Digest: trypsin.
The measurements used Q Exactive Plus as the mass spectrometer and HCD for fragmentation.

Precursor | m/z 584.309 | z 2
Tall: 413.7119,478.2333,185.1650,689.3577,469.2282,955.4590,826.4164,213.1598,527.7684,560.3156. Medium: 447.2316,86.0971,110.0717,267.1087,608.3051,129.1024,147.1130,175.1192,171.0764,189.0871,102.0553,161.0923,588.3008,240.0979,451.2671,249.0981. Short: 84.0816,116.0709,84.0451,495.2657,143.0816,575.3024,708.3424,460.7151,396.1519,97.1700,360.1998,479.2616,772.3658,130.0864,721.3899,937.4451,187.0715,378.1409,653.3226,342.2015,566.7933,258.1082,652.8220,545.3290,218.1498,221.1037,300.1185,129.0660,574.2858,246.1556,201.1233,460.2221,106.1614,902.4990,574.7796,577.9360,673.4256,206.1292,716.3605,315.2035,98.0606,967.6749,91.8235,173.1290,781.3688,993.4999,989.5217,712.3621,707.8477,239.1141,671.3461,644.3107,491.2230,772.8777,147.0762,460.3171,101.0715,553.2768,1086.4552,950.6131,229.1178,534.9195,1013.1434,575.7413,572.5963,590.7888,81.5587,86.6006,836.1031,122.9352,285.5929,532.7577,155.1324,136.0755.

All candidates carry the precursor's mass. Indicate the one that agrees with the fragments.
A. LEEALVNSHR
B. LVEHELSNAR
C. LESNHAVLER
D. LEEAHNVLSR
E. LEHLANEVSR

The answer is B, LVEHELSNAR. Matching b and y ions: 3 for A, 17 for B, 3 for C, 3 for D and 3 for E.

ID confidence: 0.99
Explained peaks:
84.05  Imm-E-H2O
86.10  Imm-L/I
102.06  Imm-E
110.07  Imm-H
173.13  int. LS-CO
175.12  y1
185.17  a2
201.12  int. LS
213.16  b2
229.12  int. VE
239.11  int. EH-CO
246.16  y2
249.10  int. EH-H2O
267.11  int. EH
342.20  b3
360.20  y3
378.14  int. EHE-H2O
396.15  int. EHE
413.71  y7^2
447.23  y4
451.27  a4
469.23  y8-H2O^2
478.23  y8^2
479.26  b4
527.77  y9^2
560.32  y5
575.30  p-H2O^2
608.31  b5
671.35  y6-H2O
689.36  y6
721.39  b6
826.42  y7
937.45  y8-H2O
955.46  y8
993.50  b9